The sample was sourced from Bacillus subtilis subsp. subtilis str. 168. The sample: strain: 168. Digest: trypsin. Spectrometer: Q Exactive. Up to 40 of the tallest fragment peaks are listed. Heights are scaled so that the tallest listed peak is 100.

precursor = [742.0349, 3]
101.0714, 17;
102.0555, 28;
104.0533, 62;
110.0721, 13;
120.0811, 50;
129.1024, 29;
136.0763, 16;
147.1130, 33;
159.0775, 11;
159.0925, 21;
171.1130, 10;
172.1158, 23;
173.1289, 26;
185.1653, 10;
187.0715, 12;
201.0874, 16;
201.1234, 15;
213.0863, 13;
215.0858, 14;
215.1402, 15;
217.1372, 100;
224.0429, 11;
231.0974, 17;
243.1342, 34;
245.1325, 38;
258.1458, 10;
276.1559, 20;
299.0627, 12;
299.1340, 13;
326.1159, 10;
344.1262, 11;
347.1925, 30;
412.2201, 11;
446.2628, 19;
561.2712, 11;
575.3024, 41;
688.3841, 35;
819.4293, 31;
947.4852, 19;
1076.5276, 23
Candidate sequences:
1) MLSQTLLEMTEQMIEVAEK (0.99)
Theoretical neutral mass: 2223.0837 Da
Bonds covered: 11 of 18
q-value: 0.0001
Organism: Bacillus subtilis
Fragment annotation: 217.1372 [a(2)], 104.0533 [M immonium], 575.3024 [y(5)], 245.1325 [b(2)], 688.3841 [y(6)], 243.1342 [LE internal], 147.1130 [y(1)], 819.4293 [y(7)], 347.1925 [y(3)], 129.1024 [y(1)-18], 102.0555 [E immonium], 173.1289 [LS-28 internal], 1076.5276 [y(9)], 276.1559 [y(2)], 947.4852 [y(8)], 446.2628 [y(4)], 101.0714 [Q immonium], 231.0974 [TE internal], 201.0874 [AE internal], 215.1402 [TL internal], 201.1234 [LS internal], 213.0863 [TE-18 internal], 561.2712 [b(5)], 258.1458 [y(2)-18], 171.1130 [VA internal]